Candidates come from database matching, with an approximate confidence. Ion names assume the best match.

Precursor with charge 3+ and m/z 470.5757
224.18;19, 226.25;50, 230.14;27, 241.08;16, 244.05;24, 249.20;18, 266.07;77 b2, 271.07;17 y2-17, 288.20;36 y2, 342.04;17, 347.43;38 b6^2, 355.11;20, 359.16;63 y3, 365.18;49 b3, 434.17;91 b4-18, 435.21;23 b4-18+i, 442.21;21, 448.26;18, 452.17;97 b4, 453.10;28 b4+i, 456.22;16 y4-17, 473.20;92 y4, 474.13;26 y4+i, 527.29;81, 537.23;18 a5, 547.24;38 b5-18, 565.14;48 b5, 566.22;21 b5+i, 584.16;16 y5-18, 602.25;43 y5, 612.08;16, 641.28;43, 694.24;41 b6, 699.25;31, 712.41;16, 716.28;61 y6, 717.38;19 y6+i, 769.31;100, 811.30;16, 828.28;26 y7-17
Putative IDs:
* HQVSLENENALR, probability 0.99
PTMs: none
Formula: C58H96N20O21
Intensity explained: 65%
Protein: Phosphatase YwpJ (ywpJ, P94592)
Species: Bacillus subtilis
Neutral mass: 1408.705 Da

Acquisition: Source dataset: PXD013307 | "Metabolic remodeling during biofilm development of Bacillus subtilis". Source species: Bacillus subtilis subsp. subtilis NCIB 3610 = ATCC 6051 = DSM 10. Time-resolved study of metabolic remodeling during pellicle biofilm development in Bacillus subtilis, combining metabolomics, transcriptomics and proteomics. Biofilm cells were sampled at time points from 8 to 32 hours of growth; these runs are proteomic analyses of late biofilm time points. Conditions of this sample: strain: NCIB 3610; material: pellicle biofilm cells; time: 28 h. Protein digestion was performed with trypsin. The experiment used HCD for fragmentation. Fragment m/z values are accurate only to about 0.5.